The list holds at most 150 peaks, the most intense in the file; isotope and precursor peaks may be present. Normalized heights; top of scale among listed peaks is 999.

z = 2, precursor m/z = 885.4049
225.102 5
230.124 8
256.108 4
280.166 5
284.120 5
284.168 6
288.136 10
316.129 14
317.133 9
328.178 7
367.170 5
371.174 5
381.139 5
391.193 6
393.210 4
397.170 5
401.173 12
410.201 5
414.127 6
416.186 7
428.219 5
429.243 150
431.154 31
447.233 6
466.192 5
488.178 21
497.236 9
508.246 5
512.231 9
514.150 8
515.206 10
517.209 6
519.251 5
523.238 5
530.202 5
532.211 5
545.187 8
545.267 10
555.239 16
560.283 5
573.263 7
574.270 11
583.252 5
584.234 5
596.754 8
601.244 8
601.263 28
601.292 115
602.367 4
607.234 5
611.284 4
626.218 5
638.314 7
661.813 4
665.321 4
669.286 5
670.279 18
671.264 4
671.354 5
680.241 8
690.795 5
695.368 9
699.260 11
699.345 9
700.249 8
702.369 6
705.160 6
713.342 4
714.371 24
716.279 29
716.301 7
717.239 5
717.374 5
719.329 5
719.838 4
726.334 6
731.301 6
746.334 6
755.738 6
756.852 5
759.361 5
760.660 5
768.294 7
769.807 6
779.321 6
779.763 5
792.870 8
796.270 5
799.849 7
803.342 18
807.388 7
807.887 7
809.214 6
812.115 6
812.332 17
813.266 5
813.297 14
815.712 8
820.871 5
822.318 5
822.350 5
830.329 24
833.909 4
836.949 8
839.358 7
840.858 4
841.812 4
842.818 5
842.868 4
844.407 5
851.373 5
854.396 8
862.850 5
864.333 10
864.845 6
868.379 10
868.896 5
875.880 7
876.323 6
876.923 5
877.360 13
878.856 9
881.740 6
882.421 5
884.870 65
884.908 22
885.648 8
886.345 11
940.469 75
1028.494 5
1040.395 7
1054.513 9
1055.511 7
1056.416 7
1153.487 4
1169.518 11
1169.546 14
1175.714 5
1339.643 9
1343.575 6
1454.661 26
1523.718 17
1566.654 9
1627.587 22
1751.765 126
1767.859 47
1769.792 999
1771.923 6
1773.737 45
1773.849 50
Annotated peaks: 429.243 y4, 601.292 y6, 714.371 y7, 940.469 y9, 1054.513 y10, 1169.546 y11, 1339.643 y13, 1454.661 y14, 316.129 b2, 431.154 b3, 488.178 b4, 601.263 b5, 716.279 b6, 830.329 b7, 1056.416 b9, 1169.518 b10, 519.251 y10-NH3(2+), 661.813 y13-NH3(2+), 719.329 y14-NH3(2+), 583.252 b5-H2O, 812.332 b7-H2O, 813.297 b7-NH3, 288.136 a2, 573.263 a5, 1769.792 precursor, 512.231 internal PEIGD, 1055.511 y10 M+1
Best candidate: WEDGLDNPEIGDPNAK
Est. probability: 99%
Modifications: none
Formula: C76H112N20O29
Backbone bonds with an ion: 9 of 15
Residues whose order the peaks leave open: W1-E2, P8-E9, G11-D12, P13-K16

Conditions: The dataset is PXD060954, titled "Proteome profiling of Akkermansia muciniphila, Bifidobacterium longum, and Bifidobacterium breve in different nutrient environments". The sample analysed here came from Akkermansia muciniphila ATCC BAA-835. Sample details: strain: ATCC BAA-835; treatment: monoculture; medium: BHI base medium; material: cell pellet; time: 24 h. The peptides come from proteins digested with trypsin. The data come from timsTOF Pro.